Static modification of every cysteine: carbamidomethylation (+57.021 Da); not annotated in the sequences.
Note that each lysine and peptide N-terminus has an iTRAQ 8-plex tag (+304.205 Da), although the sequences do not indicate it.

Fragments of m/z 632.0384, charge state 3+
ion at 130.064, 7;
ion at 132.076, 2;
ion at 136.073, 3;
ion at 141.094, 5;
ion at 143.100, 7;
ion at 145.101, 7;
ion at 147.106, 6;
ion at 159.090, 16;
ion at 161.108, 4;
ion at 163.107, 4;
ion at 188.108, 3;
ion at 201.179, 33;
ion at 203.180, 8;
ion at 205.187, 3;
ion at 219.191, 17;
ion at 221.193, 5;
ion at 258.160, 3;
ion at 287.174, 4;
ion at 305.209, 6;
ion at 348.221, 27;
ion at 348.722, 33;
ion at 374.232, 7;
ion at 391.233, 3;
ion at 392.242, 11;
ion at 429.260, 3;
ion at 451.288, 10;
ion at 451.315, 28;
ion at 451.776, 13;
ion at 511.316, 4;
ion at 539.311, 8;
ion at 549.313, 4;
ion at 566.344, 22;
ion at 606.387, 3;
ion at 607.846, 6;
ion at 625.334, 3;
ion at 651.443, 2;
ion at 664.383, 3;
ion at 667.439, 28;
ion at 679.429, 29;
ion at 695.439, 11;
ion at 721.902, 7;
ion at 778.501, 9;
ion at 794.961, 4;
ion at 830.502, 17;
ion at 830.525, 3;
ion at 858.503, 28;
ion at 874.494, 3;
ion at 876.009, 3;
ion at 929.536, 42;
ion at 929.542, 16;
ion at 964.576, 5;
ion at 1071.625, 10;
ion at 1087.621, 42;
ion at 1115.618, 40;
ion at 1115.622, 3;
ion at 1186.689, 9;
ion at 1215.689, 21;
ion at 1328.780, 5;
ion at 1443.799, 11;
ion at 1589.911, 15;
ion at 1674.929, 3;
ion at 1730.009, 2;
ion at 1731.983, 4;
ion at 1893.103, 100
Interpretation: NGWVLLEVLDK, 95%
Modifications: only the fixed ones | Precursor error: -13.3 ppm | Matched intensity: 19% | Precursor neutral mass: 1893.093 Da | Order taken from the database: N1-L5, L6-E7
Annotation:
| m/z | ion |
|---|---|
| 451.315 | y1 |
| 566.344 | y2 |
| 679.429 | y3 |
| 778.501 | y4 |
| 874.494 | b5 |
| 1215.689 | b8 |
| 1328.780 | b9 |
| 1443.799 | b10 |
| 549.313 | y2-17 |
| 159.090 | imm W |
| 305.209 | tag ion |

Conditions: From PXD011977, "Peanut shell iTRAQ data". The biological source of the sample is Arachis hypogaea. The sample: run type: fraction series; material: shell; extract: high-pH reversed-phase peptide fraction; itraq channels: mixed treatment conditions. Protease for the digest: trypsin. Instrument of acquisition: TripleTOF 5600.